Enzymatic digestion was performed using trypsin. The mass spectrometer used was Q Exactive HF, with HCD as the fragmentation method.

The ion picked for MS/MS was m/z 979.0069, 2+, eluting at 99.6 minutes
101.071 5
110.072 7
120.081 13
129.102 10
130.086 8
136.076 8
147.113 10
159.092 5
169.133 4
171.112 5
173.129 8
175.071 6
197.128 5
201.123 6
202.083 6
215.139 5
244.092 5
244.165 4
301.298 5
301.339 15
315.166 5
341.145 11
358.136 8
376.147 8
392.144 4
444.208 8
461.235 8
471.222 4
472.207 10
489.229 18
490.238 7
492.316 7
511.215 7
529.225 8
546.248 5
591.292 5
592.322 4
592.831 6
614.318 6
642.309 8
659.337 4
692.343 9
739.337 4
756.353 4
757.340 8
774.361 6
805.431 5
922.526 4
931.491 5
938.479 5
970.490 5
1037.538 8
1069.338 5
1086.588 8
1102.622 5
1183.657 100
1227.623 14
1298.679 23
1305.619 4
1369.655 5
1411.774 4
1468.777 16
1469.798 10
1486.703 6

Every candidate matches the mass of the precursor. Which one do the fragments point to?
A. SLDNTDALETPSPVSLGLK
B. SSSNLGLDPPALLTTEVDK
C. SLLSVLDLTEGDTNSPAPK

Selected: B, SSSNLGLDPPALLTTEVDK. b and y ions matched to peaks: 2 for A, 16 for B and 3 for C.

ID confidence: 0.99
Interpreted peaks: 147.113 y1, 591.292 y5, 692.343 y6, 805.431 y7, 1086.588 y10, 1183.657 y11, 592.322 y11^2, 1298.679 y12, 1411.774 y13, 1468.777 y14, 175.071 b2, 376.147 b4, 489.229 b5, 546.248 b6, 659.337 b7, 774.361 b8, 129.102 y1-18, 130.086 y1-17, 244.092 b3-18, 358.136 b4-18, 471.222 b5-18, 472.207 b5-17, 529.225 b6-17, 642.309 b7-17, 756.353 b8-18, 757.340 b8-17, 461.235 a5, 970.490 p-17^2, 171.112 internal-LG, 197.128 internal-LT-18, 202.083 internal-SN, 215.139 internal-LT, 315.166 internal-SNL, 492.316 internal-PPALL